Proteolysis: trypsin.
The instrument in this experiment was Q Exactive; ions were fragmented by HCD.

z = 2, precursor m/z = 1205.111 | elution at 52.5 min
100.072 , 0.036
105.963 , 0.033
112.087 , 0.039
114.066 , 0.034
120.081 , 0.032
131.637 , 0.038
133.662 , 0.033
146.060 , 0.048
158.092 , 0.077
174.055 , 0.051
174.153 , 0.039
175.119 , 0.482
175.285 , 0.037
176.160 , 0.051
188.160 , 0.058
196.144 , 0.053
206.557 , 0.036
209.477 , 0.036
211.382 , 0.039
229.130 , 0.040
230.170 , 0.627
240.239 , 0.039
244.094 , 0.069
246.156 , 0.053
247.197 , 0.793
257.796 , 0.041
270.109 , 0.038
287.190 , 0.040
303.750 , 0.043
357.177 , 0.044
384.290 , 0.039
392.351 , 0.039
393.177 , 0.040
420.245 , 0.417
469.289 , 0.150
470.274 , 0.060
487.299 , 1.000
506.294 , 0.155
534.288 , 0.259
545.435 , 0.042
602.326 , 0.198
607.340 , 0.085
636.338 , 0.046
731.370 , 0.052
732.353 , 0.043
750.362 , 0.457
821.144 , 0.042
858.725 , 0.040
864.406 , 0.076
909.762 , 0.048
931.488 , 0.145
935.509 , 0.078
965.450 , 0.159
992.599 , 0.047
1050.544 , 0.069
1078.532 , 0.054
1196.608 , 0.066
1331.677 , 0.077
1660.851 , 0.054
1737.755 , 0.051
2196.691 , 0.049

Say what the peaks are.
m/z 175.119: y1 +R
m/z 246.156: y2 +A
m/z 487.299: y4 +QL
m/z 602.326: y5 +D
m/z 731.370: y6 +E
m/z 931.488: y8 +TV
m/z 1331.677: y12
m/z 420.245: b1 +[TMT6plex]-W[Trp->Kynurenin]
m/z 534.288: b2 +N
m/z 750.362: b4 +TD
m/z 864.406: b5 +N
m/z 965.450: b6 +T
m/z 1078.532: b7 +L
m/z 158.092: y1-NH3
m/z 229.130: y2-NH3
m/z 469.289: y4-H2O
m/z 470.274: y4-NH3
m/z 732.353: b4-H2O
m/z 1660.851: b13-H2O
m/z 506.294: a2
m/z 607.340: a3
m/z 1050.544: a7
m/z 244.094: int. DQ
m/z 357.177: int. DQL
m/z 112.087: imm R-NH3
m/z 230.170: intact tag

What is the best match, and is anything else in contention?
[TMT6plex]-W[Trp->Kynurenin]NTDNTLGTEITVEDQLAR
How sure: highly likely, 90%